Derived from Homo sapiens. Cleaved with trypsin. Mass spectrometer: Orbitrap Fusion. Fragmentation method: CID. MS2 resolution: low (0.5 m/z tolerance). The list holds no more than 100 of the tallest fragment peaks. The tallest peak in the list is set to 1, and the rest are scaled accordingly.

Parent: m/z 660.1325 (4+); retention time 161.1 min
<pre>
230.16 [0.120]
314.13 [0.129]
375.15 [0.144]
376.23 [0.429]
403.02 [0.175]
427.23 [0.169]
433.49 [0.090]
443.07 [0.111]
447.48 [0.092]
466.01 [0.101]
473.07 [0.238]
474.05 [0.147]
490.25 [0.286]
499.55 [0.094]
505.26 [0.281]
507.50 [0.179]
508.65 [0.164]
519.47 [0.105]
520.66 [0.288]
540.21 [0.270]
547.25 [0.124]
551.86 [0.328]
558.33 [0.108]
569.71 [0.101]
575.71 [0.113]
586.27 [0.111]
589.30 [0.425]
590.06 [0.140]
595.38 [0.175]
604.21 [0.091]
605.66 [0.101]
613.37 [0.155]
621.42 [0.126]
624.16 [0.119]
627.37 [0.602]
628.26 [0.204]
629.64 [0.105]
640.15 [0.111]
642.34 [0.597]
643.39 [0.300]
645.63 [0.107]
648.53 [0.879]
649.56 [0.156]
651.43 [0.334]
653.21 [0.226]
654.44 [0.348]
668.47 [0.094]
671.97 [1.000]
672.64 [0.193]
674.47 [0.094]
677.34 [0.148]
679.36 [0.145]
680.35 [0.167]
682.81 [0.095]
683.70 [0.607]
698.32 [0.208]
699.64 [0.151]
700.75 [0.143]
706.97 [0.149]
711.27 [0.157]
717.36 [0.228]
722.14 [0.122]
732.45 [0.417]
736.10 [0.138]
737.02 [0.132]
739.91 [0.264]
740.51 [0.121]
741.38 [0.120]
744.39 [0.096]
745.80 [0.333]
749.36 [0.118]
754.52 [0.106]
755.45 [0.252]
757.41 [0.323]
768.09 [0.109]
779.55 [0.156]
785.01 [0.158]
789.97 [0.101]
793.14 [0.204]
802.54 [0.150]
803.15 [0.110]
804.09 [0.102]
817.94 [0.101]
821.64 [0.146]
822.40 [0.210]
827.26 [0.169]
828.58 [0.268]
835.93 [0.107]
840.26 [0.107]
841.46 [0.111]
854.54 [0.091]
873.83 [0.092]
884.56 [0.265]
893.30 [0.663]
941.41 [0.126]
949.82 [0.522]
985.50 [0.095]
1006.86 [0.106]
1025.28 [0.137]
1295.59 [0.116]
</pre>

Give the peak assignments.
ion	m/z
y3	403.02
y4	540.21
y5	627.37
y11	1295.59
y11 2+	648.53
y12 3+	551.86
y15 3+	651.43
y16 2+	1025.28
y16 3+	683.70
b2	490.25
b3	589.30
b5	757.41
b7	985.50
b8 2+	671.97
b10 2+	785.01
b12 2+	893.30
b13 2+	949.82
b16 3+	745.80
y5 13C	628.26

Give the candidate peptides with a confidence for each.
(tmt)-LFVPALDK(tmt)PETDLLSHLDR (99%)